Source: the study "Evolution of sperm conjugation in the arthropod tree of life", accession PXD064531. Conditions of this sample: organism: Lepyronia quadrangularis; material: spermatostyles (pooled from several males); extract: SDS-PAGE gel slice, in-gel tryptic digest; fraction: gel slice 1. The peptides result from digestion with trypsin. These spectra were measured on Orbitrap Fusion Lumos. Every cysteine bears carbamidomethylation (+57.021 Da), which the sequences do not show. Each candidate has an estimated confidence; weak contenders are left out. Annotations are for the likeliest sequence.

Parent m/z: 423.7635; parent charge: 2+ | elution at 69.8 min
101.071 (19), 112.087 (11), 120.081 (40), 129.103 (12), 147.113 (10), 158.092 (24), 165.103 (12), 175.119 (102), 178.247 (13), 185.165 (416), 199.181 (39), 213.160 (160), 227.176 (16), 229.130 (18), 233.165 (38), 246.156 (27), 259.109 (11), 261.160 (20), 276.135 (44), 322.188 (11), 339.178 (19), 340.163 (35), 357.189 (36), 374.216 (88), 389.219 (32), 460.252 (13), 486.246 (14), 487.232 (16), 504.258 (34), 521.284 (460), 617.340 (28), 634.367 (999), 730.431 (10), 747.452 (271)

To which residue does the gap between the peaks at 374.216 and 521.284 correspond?
The separation is 147.068, consistent with phenylalanine (F) at residue mass 147.068.

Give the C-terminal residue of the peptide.
Arginine, i.e. R.

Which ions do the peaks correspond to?
634.367 y5, 521.284 y4, 185.165 a2, 747.452 y6, 213.160 b2, 175.119 y1, 374.216 y3, 276.135 int(FQ), 120.081 Imm-F, 199.181 int(LL-CO), 233.165 int(LF-CO), 357.189 y3-NH3, 504.258 y4-NH3, 389.219 int(LFQ), 617.340 y5-NH3, 246.156 y2, 158.092 y1-NH3, 261.160 int(LF), 101.071 Imm-Q, 229.130 y2-NH3, 227.176 int(LL), 460.252 int(LFQA), 112.087 Imm-R-NH3, 730.431 y6-NH3

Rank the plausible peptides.
VLLFQAR
Posterior probability: 99%

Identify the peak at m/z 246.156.
m/z 246.156, ion y2, the last 2 residues (AR), charge 1+.

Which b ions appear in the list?
b2.

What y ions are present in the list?
y1, y2, y3, y4, y5 and y6.

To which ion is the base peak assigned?
The ion y5 accounts for m/z 634.367: the last 5 residues (LFQAR), charge 1+.